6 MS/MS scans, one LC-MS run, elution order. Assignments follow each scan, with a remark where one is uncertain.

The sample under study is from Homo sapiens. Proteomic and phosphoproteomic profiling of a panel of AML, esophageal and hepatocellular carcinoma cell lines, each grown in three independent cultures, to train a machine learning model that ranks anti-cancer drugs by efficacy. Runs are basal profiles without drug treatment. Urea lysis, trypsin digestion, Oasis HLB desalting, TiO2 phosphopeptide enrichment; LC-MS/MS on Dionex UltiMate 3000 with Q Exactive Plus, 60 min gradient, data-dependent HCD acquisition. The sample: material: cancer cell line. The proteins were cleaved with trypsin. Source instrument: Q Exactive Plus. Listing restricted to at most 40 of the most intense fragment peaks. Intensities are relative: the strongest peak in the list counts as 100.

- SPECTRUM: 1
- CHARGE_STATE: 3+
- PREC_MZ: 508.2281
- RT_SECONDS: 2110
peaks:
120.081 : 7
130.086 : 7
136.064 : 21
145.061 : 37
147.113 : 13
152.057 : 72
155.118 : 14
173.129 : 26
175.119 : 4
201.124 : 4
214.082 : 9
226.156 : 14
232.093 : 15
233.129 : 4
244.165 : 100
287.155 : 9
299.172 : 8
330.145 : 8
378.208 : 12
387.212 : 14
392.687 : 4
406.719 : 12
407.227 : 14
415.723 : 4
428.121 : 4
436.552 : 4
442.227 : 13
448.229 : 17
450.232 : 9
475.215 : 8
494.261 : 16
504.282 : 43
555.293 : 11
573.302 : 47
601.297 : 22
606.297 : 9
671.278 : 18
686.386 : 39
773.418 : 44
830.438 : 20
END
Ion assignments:
175.119 y_1 +R
573.302 b_5
287.155 b_5++
686.386 b_6 +L
773.418 b_7 +S
387.212 b_7++
555.293 b_5-H2O
378.208 b_7-H2O++
450.232 b_9-H3PO4++
Possible identities:
- KSLPM[+15.9949]LSS[+79.9663]GLT[+79.9663]GR (uncertain, 60%)
- KSLPM[+15.9949]LS[+79.9663]SGLT[+79.9663]GR (outside chance, 10%)
- KSLPM[+15.9949]LS[+79.9663]S[+79.9663]GLTGR (outside chance, 5%)
The doubt is over which residue is modified.
Measured neutral mass: 1521.662 Da

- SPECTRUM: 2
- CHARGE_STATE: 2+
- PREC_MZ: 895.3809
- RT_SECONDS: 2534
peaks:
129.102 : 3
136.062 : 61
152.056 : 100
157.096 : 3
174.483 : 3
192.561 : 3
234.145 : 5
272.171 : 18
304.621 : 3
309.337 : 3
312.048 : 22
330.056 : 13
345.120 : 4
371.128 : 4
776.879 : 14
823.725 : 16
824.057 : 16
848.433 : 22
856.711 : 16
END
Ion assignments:
234.145 y_2 +SK
848.433 y_8
345.120 b_3 +SPC[+57.0215]
129.102 y_1-H2O
157.096 a_2
Possible identities:
- SPC[+57.0215]ETISS[+79.9663]PSSTLESK (outside chance, 30%)
- SPC[+57.0215]ETIS[+79.9663]SPSSTLESK (outside chance, 15%)
- SPC[+57.0215]ET[+79.9663]ISSPSSTLESK (outside chance, 10%)
The doubt is over which residue is modified.
Measured neutral mass: 1788.747 Da

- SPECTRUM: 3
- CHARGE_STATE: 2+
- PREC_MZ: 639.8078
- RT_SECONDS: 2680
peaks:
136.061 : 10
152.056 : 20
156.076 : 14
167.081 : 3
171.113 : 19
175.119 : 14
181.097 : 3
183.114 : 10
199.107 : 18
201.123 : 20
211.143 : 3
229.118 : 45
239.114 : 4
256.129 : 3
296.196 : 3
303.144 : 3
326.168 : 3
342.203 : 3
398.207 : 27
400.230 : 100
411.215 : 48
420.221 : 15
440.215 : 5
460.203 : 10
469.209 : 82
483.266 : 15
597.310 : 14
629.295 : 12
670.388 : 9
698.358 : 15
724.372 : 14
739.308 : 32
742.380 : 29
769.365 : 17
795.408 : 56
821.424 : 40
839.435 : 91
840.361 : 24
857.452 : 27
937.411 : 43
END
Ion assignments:
175.119 y_1 +R
400.230 y_3 +PQ
739.308 y_6 +GTT[+79.9663]
840.361 y_7 +T
937.411 y_8 +P
469.209 y_8++
229.118 b_2 +LD
342.203 b_3 +I
483.266 y_4-H3PO4
742.380 y_7-H3PO4
839.435 y_8-H3PO4
420.221 y_8-H3PO4++
460.203 y_8-H2O++
201.123 a_2
171.113 internal PT-CO
181.097 internal PT-H2O
199.107 internal PT
211.143 internal IP
256.129 internal PTG
326.168 internal DIP
Possible identities:
- LDIPTGTT[+79.9663]PQR (secure, 98%)
Mass error: -0.5 ppm
Measured neutral mass: 1277.601 Da
Order not fixed by the main ion series: L1-D2, G6-T8, P9-Q10

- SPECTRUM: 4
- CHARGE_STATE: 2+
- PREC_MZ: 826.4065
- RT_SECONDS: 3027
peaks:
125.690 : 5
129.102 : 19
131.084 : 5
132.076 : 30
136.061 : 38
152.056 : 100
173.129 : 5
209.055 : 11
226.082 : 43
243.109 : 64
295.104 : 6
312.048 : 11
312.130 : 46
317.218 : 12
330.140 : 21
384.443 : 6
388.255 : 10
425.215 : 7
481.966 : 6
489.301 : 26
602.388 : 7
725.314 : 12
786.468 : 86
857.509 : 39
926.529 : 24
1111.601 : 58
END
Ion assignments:
317.218 y_3 +GLK
388.255 y_4 +A
489.301 y_5 +T
602.388 y_6 +L
786.468 y_8 +PS
857.509 y_9 +A
243.109 b_2 +NQ
330.140 b_3 +S
129.102 y_1-H2O
926.529 y_10-H3PO4
1111.601 y_12-H3PO4
226.082 b_2-NH3
312.130 b_3-H2O
425.215 b_4-H2O
Possible identities:
- NQSLGQS[+79.9663]APSLTAGLK (secure, 99%)
Mass error: +0.4 ppm
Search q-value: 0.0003
Measured neutral mass: 1650.798 Da
Order not fixed by the main ion series: N1-Q2, L4-S7, P9-S10, G14-K16

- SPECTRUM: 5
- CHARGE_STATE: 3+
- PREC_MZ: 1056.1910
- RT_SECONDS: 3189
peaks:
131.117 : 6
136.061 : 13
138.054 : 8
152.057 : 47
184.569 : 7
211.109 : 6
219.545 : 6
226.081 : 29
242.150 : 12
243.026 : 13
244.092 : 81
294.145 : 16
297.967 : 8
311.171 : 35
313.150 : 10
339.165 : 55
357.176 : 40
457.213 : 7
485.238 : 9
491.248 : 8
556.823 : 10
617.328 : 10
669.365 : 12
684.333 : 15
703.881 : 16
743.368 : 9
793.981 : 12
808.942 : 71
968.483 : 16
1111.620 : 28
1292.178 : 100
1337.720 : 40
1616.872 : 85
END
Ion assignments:
617.328 y_5
1111.620 y_9
1337.720 y_11 +PE
669.365 y_11++
244.092 b_2 +EN
357.176 b_3 +L
485.238 b_4 +Q
703.881 y_12-H3PO4++
1616.872 y_14-H3PO4
808.942 y_14-H3PO4++
226.081 b_2-H2O
339.165 b_3-H2O
242.150 internal LQ
313.150 internal PQS
Possible identities:
- ENLQPQSSGVQGQVPIS[+79.9663]PEPLQRPEMLK (probable, 90%)
Mass error: -0.6 ppm
Measured neutral mass: 3165.551 Da
Order not fixed by the main ion series: E1-N2, P5-S17, P18-E19, P20-R23, P24-K28

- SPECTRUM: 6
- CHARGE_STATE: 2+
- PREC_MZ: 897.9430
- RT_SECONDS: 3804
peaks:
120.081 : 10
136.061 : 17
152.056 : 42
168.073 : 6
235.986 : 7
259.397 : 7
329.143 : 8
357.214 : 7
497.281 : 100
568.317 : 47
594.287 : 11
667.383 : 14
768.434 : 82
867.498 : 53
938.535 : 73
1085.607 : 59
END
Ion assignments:
497.281 y_5
568.317 y_6 +A
667.383 y_7 +V
768.434 y_8 +T
867.498 y_9 +V
938.535 y_10 +A
1085.607 y_11 +F
329.143 b_4
120.081 imm. F
Possible identities:
- SSGPT[+79.9663]SLFAVTVAPPGAR (uncertain, 40%)
- SSGPTS[+79.9663]LFAVTVAPPGAR (outside chance, 35%)
- S[+79.9663]SGPTSLFAVTVAPPGAR (outside chance, 5%)
- SS[+79.9663]GPTSLFAVTVAPPGAR (outside chance, 5%)
The doubt is over which residue is modified.
Measured neutral mass: 1793.871 Da